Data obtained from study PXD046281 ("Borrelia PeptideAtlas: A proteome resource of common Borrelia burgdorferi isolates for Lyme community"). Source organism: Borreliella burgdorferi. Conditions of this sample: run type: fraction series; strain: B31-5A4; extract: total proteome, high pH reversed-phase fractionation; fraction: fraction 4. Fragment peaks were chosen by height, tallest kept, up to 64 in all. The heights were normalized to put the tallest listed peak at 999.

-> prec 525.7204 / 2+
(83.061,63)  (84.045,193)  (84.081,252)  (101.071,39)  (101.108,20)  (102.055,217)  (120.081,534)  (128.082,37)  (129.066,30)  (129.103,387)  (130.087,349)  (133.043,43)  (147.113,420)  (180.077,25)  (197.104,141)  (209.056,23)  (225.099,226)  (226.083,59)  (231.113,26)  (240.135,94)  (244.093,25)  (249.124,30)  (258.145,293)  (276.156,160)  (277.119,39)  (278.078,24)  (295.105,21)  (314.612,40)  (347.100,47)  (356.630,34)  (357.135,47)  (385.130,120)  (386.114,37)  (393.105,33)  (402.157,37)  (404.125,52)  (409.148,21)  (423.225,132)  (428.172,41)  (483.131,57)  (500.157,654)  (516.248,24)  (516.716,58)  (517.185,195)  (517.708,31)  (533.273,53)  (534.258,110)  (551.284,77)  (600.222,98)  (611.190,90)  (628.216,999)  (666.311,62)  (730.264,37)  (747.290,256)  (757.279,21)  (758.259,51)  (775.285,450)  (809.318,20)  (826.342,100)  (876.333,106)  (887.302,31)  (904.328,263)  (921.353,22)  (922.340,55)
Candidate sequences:
* [Acetyl]-S[Phospho]RFDFEK (prob. 95%)
PTMs: acetylation on the N-terminus and phosphorylation on S1
Molecular formula: C44H64N11O17P
Calculated monoisotopic mass: 1049.4219 Da
Bond coverage: 3 of 6
Measured neutral mass: 1049.426 Da
Stretches of unproven order: S1-D4
Peak identities:
- imm. E-H2O, 84.05
- imm. K-NH3, 84.08
- imm. K, 101.11
- imm. E, 102.06
- imm. F, 120.08
- y1-H2O, 129.10
- y1-NH3, 130.09
- y1, 147.11
- internal-FE-CO, 249.12
- y2-H2O, 258.15
- y2, 276.16
- internal-FE, 277.12
- b4^2, 314.61
- y3, 423.23
- parent-H2O^2, 516.72
- a4, 600.22
- b4-NH3, 611.19
- b4, 628.22
- a5, 747.29
- b5-H2O, 757.28
- b5-NH3, 758.26
- b5, 775.29
- a6, 876.33
- b6-NH3, 887.30
- b6, 904.33